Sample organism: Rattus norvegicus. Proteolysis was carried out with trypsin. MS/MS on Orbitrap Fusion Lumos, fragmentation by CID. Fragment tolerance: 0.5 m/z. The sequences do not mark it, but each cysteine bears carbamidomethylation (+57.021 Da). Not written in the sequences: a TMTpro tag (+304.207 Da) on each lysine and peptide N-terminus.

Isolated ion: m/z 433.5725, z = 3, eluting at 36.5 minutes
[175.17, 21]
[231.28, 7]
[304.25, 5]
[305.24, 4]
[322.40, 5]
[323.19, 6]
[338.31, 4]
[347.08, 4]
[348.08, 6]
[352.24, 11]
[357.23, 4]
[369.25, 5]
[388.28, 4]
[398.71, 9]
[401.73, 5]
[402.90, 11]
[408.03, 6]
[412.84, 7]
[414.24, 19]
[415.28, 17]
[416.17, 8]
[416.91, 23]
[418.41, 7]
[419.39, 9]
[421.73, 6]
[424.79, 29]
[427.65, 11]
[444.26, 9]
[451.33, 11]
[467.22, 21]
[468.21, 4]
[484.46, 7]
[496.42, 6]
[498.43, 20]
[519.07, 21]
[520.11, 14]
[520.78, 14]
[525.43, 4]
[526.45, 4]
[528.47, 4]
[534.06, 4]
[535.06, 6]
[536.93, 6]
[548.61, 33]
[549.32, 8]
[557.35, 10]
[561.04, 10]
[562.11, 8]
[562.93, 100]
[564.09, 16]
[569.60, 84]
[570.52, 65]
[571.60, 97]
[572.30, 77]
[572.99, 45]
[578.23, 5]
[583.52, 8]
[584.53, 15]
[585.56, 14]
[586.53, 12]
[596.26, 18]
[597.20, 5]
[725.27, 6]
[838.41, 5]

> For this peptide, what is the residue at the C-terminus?
Arginine, symbol R.

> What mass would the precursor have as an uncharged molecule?
(m/z − 1.00728) × 3 = 1297.696 Da.

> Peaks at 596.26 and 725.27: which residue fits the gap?
A gap of 129.01 fits glutamate (E), residue mass 129.04.

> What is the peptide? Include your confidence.
- RLEEYER [99%]

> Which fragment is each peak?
{"175.17": "y1", "304.25": "y2", "352.24": "b3++", "416.91": "b4++", "427.65": "p-H2O+++", "467.22": "y3", "468.21": "y3 isotope", "498.43": "b5++", "557.35": "b2-NH3", "562.93": "b6++", "596.26": "y4", "597.20": "y4 isotope", "725.27": "y5", "838.41": "y6"}

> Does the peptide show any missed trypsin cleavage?
The number of missed sites is 1: after R1.

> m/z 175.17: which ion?
m/z 175.17 = y1; the last residue (R), charge 1+.

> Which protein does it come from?
RAS protein activator like 2 (Rasal2, A0A8I6ABU3), residues 1146 to 1152; the same sequence is also encoded elsewhere (other genes: 1).

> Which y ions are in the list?
y1, y2, y3, y4, y5 and y6.